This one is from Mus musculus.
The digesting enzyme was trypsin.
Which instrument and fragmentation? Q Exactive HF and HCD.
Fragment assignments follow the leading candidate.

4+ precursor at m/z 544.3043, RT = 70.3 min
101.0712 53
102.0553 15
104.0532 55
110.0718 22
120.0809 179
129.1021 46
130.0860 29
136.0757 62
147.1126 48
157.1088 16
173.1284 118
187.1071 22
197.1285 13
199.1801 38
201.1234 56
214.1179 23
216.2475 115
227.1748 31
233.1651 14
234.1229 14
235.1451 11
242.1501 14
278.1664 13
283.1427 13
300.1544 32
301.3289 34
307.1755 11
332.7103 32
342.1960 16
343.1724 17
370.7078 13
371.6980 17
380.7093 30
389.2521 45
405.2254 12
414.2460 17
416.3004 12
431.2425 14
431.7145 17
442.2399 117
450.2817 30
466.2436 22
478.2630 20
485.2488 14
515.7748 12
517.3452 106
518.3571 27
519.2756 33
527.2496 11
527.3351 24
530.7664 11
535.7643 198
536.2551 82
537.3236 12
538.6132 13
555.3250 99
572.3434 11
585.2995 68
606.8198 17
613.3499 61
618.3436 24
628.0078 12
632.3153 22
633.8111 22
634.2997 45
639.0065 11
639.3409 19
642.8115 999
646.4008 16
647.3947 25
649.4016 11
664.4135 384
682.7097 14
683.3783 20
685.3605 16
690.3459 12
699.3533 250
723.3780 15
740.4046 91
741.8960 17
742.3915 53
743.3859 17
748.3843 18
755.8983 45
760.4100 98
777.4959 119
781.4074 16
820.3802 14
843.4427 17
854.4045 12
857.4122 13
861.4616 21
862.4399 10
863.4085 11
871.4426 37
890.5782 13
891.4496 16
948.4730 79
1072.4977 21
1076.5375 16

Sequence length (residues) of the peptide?
The peptide has 18 residues.

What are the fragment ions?
147.1126  y1
416.3004  y3
517.3452  y4
664.4135  y5
332.7103  y5++
777.4959  y6
389.2521  y6++
890.5782  y7
535.7643  b9++
585.2995  b10++
642.8115  b11++
699.3533  b12++
755.8983  b13++
639.0065  b16+++
129.1021  y1-H2O
130.0860  y1-NH3
646.4008  y5-H2O
527.2496  b9-NH3++
633.8111  b11-H2O++
634.2997  b11-NH3++
690.3459  b12-H2O++
871.4426  b15-NH3++
199.1801  int II-CO
227.1748  int II
405.2254  int FTR
102.0553  imm(E)
120.0809  imm(F)
639.3409  b16+++ iso1

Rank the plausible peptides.
RPLERSSEDVDIIFTRLK (confidence 99%)